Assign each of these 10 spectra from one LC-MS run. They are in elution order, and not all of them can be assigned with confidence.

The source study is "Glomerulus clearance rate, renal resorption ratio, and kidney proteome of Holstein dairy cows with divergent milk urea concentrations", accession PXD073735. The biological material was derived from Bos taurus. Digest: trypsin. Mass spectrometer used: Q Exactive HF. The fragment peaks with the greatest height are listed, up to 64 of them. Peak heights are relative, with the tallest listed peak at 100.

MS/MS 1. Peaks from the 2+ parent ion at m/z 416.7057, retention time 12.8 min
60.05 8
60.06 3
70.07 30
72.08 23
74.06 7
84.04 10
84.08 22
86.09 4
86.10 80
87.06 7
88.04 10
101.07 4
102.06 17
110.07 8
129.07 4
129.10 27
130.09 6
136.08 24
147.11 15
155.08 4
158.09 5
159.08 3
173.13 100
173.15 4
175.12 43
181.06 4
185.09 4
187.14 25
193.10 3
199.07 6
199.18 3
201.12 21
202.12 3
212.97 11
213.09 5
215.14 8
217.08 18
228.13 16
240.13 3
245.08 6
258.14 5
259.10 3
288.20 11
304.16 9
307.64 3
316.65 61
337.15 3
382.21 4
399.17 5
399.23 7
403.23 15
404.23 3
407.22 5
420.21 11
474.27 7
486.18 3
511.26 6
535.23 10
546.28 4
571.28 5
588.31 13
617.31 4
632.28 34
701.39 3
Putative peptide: SIPDGSEK
Confidence in the match: 0.65
Observed mass: 831.397 Da
Assignments:
ion	m/z
a2	173.13
imm L/I	86.10
y6++	316.65
y6	632.28
imm P	70.07
y1-H2O	129.10
imm K-NH3	84.08
b2	201.12
internal-SE	217.08
imm E	102.06
y1	147.11
y4	420.21
imm E-H2O	84.04
imm D	88.04
y5	535.23
a1	60.05
y1-NH3	130.09
internal-SE-H2O	199.07
internal-PD	213.09
y2-H2O	258.14
internal-PD-CO	185.09
internal-PDGSE	486.18
y6-H2O++	307.64

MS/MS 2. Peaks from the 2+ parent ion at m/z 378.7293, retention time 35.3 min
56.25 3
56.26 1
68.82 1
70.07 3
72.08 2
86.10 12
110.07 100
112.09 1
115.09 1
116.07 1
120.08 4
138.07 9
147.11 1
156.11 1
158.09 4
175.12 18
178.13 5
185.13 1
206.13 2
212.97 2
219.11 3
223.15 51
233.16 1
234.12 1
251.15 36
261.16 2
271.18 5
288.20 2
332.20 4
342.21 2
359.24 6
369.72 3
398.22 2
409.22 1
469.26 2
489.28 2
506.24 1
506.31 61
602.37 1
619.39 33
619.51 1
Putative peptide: RSGPALR
Confidence in the match: 0.40
Next best: GPRGTLR (0.10)
Observed mass: 755.444 Da
Assignments, taking the likeliest candidate:
ion	m/z
y1	175.12
imm L/I	86.10
y3	359.24
y2-NH3	271.18
y1-NH3	158.09
precursor-H2O++	369.72
imm P	70.07
b5	469.26
y3-NH3	342.21
b4	398.22
y2	288.20
imm R-NH3	112.09

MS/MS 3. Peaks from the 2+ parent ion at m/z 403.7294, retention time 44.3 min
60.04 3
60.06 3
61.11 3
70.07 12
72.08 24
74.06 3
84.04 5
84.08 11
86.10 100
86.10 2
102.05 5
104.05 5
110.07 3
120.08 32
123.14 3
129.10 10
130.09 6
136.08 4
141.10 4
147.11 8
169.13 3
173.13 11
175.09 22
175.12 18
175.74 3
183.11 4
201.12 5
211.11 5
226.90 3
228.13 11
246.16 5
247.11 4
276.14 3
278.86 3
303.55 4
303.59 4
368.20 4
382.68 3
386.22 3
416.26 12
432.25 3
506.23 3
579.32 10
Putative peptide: LNYVAAR
Confidence in the match: 0.35
Observed mass: 805.444 Da
Assignments:
ion	m/z
imm L/I	86.10
imm V	72.08
y1	175.12
y4	416.26
b2	228.13
y5	579.32
y2	246.16
b2-NH3	211.11
imm Y	136.08

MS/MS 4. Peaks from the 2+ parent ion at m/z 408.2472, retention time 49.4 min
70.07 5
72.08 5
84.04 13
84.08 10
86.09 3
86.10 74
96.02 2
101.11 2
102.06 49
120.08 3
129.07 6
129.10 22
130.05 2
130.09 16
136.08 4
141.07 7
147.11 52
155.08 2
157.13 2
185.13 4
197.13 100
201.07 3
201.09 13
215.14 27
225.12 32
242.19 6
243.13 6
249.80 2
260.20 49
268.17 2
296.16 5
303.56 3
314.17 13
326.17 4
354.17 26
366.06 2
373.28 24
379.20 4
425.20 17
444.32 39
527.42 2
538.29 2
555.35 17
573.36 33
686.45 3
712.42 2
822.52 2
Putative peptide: ELEALLK
Confidence in the match: 0.95
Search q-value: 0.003
Observed mass: 814.480 Da
Order not fixed by the main ion series: none
Assignments:
ion	m/z
imm L/I	86.10
y1	147.11
a1	102.06
y2	260.20
y4	444.32
y5	573.36
b2-H2O	225.12
a2	215.14
b3-H2O	354.17
y3	373.28
y1-H2O	129.10
b4-H2O	425.20
y5-H2O	555.35
y1-NH3	130.09
internal-LEA	314.17
internal-EA	201.09
imm E-H2O	84.04
imm K-NH3	84.08
y2-H2O	242.19
b2	243.13
internal-LEA-H2O	296.16
internal-AL	185.13
y6	686.45
b5-H2O	538.29
internal-AL-CO	157.13
imm K	101.11

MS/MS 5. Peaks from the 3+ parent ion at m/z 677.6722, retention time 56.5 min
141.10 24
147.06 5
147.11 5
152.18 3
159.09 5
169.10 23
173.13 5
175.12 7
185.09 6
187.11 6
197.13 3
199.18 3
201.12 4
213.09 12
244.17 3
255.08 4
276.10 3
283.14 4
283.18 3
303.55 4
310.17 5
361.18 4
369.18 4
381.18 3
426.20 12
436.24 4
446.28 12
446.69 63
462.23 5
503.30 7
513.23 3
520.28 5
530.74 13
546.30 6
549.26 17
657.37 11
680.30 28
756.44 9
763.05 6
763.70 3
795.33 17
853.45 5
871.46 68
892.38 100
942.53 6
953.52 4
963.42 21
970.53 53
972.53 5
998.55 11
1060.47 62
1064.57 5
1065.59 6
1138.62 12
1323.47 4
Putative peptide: none found
Observed mass: 2029.995 Da

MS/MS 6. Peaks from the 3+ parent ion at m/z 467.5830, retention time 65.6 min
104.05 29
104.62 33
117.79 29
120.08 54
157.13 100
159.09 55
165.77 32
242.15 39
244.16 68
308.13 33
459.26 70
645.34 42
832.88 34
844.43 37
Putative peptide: ALGALMQAWAGSPK
Confidence in the match: 0.90
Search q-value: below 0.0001
Protein: D-3-phosphoglycerate dehydrogenase (PHGDH, Q5EAD2)
Observed mass: 1399.727 Da
Order not fixed by the main ion series: A1-G3, A4-M6, Q7-A8, A10-S12, P13-K14
Assignments:
ion	m/z
a2	157.13
y5	459.26
y2	244.16
imm W	159.09
y6	645.34
b3	242.15
y8	844.43
imm M	104.05

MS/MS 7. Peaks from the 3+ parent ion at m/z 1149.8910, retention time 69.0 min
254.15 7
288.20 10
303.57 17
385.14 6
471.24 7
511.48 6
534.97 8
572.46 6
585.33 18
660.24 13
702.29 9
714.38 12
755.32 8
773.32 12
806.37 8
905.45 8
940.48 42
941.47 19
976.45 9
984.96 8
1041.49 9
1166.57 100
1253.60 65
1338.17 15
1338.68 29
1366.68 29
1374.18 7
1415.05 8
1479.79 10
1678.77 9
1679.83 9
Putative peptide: ISAEDADAPSSPNSHVVYQLLSPEPEEPAELR
Confidence in the match: 0.90
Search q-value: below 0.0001
Protein: Cadherin-16 (CDH16, Q5E9G7)
Observed mass: 3446.651 Da
Order not fixed by the main ion series: I1-D7, P9-Q19, P23-E24, P25-E26, P28-E30, L31-R32
Assignments:
ion	m/z
y10	1166.57
y11	1253.60
y8	940.48
y24++ iso1	1338.68
y12	1366.68
y5	585.33
y24++	1338.17
b8	773.32
y6	714.38
y2	288.20
y13	1479.79
b19-NH3++	976.45
b20++	1041.49
b7	702.29
b19++	984.96
b8-H2O	755.32
b3-H2O	254.15

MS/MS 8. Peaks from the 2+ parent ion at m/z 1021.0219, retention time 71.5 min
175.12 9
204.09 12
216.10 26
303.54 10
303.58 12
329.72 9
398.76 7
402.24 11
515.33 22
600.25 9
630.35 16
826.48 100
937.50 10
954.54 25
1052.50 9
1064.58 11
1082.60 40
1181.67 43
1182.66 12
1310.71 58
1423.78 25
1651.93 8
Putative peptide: GC[+71.0371]TGDLLEVQQPVDLGGLR
Confidence in the match: 0.99
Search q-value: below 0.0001
Protein: 5-oxoprolinase (OPLAH, Q75WB5)
Observed mass: 2040.029 Da
Order not fixed by the main ion series: G1-L6, P12-V13, G16-L18
Assignments:
ion	m/z
y8	826.48
y12	1310.71
y11	1181.67
y10	1082.60
y13	1423.78
y9	954.54
y5	515.33
y6	630.35
y4	402.24
y10-H2O	1064.58
y9-NH3	937.50
y1	175.12
b6-H2O	600.25

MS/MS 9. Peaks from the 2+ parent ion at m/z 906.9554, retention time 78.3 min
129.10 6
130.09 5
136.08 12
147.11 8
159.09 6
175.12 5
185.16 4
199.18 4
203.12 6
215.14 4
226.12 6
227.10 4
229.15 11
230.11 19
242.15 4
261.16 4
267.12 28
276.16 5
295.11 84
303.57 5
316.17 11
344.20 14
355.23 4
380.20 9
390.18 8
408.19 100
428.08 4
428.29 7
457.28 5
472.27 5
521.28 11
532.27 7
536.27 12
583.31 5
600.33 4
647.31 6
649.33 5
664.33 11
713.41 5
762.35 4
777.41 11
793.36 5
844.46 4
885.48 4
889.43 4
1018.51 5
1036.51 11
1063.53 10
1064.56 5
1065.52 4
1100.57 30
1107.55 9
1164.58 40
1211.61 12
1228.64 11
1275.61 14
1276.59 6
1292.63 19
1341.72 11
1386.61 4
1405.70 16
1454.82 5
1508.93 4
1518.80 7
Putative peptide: M[+15.9949]FLLQGAQMLQM[+15.9949]LEK
Confidence in the match: 0.99
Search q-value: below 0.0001
Observed mass: 1811.896 Da
Order not fixed by the main ion series: M1-F2, A7-M9, M12-L13
Assignments:
ion	m/z
b3	408.19
b2	295.11
y10	1164.58
y10-CH4SO	1100.57
a2	267.12
y11	1292.63
y12	1405.70
y11-NH3	1275.61
b3-CH4SO	344.20
y4	536.27
b9	1036.51
y11-CH4SO	1228.64
b4	521.28
y6	777.41
y5	664.33
y12-CH4SO	1341.72
a3	380.20
y9	1107.55
y1	147.11
b3-H2O	390.18
y13	1518.80
y1-H2O	129.10
y5-NH3	647.31
y8-H2O	1018.51
b5	649.33
y2	276.16
y1-NH3	130.09
y7-CH4SO	844.46
internal-FL	261.16
internal-LLQ	355.23
internal-LQ	242.15

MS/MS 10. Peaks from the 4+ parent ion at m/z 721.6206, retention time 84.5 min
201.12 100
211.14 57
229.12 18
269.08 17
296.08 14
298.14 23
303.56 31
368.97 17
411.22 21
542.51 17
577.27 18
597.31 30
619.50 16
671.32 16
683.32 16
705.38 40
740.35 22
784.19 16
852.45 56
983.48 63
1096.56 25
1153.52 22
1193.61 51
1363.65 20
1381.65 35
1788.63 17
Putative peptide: DISILQC[+71.0371]HGDLDPLVPLMFGSLTAEK
Confidence in the match: 0.90
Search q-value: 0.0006
Protein: Acyl-protein thioesterase 1 (LYPLA1, Q3MHR0)
Observed mass: 2882.453 Da
Order not fixed by the main ion series: D1-I2, S3-D10, L11-D12, P13-V15, G20-K26
Assignments:
ion	m/z
a2	201.12
y9	983.48
internal-PL	211.14
y8	852.45
y11	1193.61
y7	705.38
b12	1381.65
y11++	597.31
y10	1096.56
b3-H2O	298.14
b10	1153.52
b4-H2O	411.22
b12-H2O	1363.65
b10++	577.27
b2	229.12